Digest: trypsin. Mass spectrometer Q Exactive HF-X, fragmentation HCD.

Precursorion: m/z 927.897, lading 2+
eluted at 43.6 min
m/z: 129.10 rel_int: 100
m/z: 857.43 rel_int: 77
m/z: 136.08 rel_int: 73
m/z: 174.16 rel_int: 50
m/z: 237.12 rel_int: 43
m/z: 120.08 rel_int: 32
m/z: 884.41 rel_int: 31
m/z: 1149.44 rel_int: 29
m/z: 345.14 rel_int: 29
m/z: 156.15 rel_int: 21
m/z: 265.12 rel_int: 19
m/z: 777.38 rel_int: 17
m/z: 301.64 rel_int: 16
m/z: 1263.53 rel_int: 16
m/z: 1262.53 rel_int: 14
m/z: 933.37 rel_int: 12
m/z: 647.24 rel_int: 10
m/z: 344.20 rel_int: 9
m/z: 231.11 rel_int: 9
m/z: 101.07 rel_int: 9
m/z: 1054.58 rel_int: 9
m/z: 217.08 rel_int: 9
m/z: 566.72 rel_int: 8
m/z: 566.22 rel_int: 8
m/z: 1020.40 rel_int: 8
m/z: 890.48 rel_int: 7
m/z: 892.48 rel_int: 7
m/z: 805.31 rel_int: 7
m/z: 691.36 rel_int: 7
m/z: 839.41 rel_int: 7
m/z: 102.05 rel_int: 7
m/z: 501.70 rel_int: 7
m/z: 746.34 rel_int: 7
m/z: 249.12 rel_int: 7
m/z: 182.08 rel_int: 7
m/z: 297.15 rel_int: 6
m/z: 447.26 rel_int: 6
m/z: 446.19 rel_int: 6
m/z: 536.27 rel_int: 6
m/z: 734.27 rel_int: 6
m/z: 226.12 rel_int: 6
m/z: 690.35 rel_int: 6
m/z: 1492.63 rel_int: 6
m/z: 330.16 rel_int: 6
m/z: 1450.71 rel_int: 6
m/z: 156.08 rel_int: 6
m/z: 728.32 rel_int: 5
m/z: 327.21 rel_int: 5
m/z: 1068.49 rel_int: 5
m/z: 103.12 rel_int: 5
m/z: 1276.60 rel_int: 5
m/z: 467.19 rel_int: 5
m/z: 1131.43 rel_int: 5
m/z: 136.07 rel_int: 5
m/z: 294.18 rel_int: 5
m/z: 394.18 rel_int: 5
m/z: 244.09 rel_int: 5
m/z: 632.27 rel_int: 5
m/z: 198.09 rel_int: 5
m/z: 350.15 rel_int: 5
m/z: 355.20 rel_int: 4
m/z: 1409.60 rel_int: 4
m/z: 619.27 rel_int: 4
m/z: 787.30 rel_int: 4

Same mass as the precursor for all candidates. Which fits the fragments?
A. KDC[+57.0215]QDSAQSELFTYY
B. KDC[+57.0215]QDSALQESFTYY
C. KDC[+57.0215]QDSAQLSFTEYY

The answer is A.

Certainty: 99%
Ion assignments:
y1 182.08
y2 345.14
y3 446.19
b5 647.24
b6 734.27
b7 805.31
b8 933.37
b8²⁺ 467.19
b9 1020.40
b10 1149.44
b11 1262.53
b12 1409.60
b2-H2O 226.12
b7-H2O 787.30
b9-H2O²⁺ 501.70
b10-H2O 1131.43
b10-H2O²⁺ 566.22
b13-H2O 1492.63
int. SEL 330.16
imm(Q) 101.07
imm(E) 102.05
imm(F) 120.08
imm(Y) 136.08
b10-H2O²⁺ M+1 566.72
b11 M+1 1263.53